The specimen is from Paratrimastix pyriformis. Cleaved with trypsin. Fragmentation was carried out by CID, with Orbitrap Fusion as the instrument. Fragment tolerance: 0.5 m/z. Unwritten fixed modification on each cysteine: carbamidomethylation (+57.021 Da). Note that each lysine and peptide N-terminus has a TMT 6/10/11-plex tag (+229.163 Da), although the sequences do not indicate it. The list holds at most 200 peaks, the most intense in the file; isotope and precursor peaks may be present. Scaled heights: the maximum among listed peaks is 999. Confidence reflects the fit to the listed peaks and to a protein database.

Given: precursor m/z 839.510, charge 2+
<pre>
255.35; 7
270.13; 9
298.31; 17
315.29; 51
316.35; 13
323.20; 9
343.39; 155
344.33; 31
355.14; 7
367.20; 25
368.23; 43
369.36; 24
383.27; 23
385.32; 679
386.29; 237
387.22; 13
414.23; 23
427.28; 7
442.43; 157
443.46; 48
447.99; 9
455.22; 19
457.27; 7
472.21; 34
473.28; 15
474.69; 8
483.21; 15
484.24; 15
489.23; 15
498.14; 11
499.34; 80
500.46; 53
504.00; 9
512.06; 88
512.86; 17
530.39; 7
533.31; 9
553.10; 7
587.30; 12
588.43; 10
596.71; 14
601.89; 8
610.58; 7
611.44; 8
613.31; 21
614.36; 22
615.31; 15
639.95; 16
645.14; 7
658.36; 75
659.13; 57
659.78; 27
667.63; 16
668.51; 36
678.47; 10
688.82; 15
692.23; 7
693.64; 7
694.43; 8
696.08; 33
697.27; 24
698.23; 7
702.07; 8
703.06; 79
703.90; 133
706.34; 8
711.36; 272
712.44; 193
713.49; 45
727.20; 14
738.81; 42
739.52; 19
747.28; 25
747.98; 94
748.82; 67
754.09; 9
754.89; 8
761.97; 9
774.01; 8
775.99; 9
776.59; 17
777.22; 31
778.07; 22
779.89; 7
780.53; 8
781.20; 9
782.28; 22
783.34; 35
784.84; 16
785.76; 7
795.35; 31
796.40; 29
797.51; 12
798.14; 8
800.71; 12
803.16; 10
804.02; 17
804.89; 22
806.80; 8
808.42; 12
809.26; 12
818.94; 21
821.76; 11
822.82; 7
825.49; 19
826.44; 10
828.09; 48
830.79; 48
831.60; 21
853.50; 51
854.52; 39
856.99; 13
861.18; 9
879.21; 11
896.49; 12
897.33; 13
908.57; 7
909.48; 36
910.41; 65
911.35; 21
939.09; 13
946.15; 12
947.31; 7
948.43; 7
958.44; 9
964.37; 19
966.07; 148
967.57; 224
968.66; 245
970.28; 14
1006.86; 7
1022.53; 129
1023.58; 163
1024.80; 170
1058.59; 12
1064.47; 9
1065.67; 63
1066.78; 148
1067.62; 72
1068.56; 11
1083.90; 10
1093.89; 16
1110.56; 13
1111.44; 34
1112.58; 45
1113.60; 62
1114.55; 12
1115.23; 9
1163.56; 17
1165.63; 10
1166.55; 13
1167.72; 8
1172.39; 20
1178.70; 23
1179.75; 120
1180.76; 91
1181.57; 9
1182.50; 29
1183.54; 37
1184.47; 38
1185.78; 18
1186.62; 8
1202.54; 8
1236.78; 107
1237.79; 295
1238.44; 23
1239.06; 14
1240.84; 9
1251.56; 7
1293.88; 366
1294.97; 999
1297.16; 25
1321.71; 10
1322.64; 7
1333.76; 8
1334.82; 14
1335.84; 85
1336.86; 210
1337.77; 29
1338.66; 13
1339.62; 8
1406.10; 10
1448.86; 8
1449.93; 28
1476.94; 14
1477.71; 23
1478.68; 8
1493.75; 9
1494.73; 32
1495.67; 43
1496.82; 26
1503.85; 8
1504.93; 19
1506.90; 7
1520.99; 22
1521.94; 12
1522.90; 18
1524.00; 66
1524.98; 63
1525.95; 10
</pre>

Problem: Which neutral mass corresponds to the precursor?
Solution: Evaluating 2 × (m/z − 1.00728) gives 1677.005 Da.

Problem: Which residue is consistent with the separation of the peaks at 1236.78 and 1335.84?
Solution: gap=99.06; residue=valine (V); residue mass=99.07

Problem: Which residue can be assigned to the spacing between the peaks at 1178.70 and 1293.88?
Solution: Gap 115.18: aspartate (D), residue mass 115.03.

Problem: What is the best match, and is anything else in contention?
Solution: LVGPDAALVIDPLR (very high)

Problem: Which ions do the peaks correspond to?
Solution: 315.29 a1, 343.39 b1, 368.23 y3-NH3, 385.32 y3, 386.29 y3 13C, 442.43 b2, 443.46 b2 13C, 499.34 b3, 613.31 y5, 668.51 y13++, 711.36 b5, 853.50 b7, 967.57 y9, 1178.70 b10, 1179.75 y11, 1180.76 y11 13C, 1236.78 y12, 1293.88 b11, 1335.84 y13

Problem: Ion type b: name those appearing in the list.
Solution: b1, b2, b3, b5, b7, b10 and b11.

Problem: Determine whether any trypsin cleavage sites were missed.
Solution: No missed sites.

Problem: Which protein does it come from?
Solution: Narbonolide/10-deoxymethynolide synthase PikA1 (PAPYR_8948, A0ABQ8U9J5), residues 6865 to 6878.

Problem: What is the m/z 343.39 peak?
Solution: The annotation at m/z 343.39 is b1, which stands for the first residue (L), charge 1+.